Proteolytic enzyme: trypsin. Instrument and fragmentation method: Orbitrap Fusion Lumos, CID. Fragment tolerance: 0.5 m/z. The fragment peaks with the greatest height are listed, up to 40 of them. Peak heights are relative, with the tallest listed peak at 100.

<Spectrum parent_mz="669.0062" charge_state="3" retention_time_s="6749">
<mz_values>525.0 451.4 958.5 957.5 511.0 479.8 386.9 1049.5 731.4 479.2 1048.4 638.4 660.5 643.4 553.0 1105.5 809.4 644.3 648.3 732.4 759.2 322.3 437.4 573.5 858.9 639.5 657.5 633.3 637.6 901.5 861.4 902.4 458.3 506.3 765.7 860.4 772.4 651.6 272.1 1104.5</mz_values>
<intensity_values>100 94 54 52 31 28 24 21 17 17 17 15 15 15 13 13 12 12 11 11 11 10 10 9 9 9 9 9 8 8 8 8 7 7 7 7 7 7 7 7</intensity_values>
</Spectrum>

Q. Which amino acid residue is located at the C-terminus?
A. R (arginine).

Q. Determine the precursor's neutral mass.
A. Taking the proton mass 1.00728 off the m/z and then multiplying by 3 gives 2003.997 Da.

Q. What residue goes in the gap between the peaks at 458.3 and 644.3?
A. Between the peaks lies a gap of 186.0, matching tryptophan (W), for which the residue mass is 186.1.

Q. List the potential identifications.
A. [TMT6plex]-YLHEEFPESWSVPR
Match probability: 99%

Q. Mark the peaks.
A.
| m/z | ion |
|---|---|
| 272.1 | y2 |
| 322.3 | b3^2 |
| 386.9 | b4^2 |
| 451.4 | b5^2 |
| 458.3 | y4 |
| 479.2 | y8^2 |
| 506.3 | b2 |
| 525.0 | b6^2 |
| 553.0 | y9^2 |
| 573.5 | b7^2 |
| 643.4 | b3 |
| 644.3 | y5 |
| 731.4 | y6 |
| 732.4 | y6 M+1 |
| 772.4 | b4 |
| 858.9 | b12-18^2 or b12-17^2 |
| 860.4 | y7 |
| 901.5 | b5 |
| 957.5 | y8 |
| 1048.4 | b6 |
| 1104.5 | y9 |

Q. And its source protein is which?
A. Neugrin (NGRN, Q9NPE2), residues 93 to 106.

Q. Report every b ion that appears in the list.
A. b2, b3, b4, b5, b6 and b7.

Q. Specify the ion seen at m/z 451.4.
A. It is b5^2 at m/z 451.4: the first 5 residues (YLHEE), charge 2+.